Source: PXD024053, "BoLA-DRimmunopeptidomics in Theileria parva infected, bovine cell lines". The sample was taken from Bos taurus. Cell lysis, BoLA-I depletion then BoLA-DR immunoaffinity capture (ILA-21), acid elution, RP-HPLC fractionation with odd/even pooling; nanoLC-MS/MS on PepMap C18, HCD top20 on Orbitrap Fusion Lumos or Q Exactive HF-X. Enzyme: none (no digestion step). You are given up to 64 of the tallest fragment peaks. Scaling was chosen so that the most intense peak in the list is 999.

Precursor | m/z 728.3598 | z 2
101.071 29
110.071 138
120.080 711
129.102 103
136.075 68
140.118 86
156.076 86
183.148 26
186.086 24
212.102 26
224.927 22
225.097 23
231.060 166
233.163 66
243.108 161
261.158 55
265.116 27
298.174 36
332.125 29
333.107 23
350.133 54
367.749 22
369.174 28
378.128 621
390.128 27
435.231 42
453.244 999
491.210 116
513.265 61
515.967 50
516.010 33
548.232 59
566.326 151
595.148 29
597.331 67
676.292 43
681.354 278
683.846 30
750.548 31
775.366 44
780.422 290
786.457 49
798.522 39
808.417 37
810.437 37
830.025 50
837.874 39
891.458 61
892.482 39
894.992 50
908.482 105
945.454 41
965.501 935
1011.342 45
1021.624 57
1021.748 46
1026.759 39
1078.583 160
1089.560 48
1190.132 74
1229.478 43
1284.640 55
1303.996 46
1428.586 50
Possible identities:
1) DDFLGQVDIPLSH: very strong
Precursor error: +0.6 ppm; Explained intensity: 77%; Cleavages seen: 10 of 12; Taxon: Bos taurus; Neutral mass: 1454.705 Da
Fragment annotation:
y1 156.076
y2 243.108
y4 453.244
y5 566.326
y6 681.354
y7 780.422
y8 908.482
y9 965.501
y10 1078.583
b2 231.060
b3 378.128
b4 491.210
b5 548.232
b6 676.292
b7 775.366
y2-H2O 225.097
y4-H2O 435.231
y8-NH3 891.458
a3 350.133
int. GQ 186.086
int. FL-CO 233.163
int. FL 261.158
int. PLS 298.174
imm(Q) 101.071
imm(H) 110.071
imm(F) 120.080